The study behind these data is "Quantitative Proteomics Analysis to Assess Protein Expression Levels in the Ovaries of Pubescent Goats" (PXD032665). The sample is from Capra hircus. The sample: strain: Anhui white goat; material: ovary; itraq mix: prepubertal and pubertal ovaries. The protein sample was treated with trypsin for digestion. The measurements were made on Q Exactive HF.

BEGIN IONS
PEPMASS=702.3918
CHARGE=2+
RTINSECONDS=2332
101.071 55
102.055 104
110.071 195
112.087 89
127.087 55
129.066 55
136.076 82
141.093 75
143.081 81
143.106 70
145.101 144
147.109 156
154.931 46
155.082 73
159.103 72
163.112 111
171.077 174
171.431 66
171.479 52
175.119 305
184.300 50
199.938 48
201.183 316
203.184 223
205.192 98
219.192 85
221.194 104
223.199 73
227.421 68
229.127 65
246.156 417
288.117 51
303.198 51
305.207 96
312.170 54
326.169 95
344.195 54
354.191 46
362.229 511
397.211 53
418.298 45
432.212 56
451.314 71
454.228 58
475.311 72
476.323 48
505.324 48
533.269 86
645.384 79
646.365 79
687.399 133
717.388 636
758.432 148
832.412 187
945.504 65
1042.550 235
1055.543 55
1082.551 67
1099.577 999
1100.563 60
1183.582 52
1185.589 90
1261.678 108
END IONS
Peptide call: (itraq8)-GPIDAITGEAR
Reliability: firm, 99%
Next best: none found
Modifications: an iTRAQ 8-plex tag on the N-terminus
Molecular formula: C53[13C]7H102N17[15N]O20
Calculated mass: 1402.7723 Da
Matched intensity: 41%
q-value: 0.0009
Order not shown by the fragments: G8-E9
Fragment assignments: 102.055 = immonium E, 112.087 = immonium R-NH3, 175.119 = y1, 229.127 = y2-NH3, 246.156 = y2, 288.117 = internal TGE, 326.169 = internal PID, 362.229 = b1, 397.211 = internal PIDA, 432.212 = y4, 533.269 = y5, 646.365 = y6, 687.399 = b4, 717.388 = y7, 758.432 = b5, 832.412 = y8, 945.504 = y9, 1042.550 = y10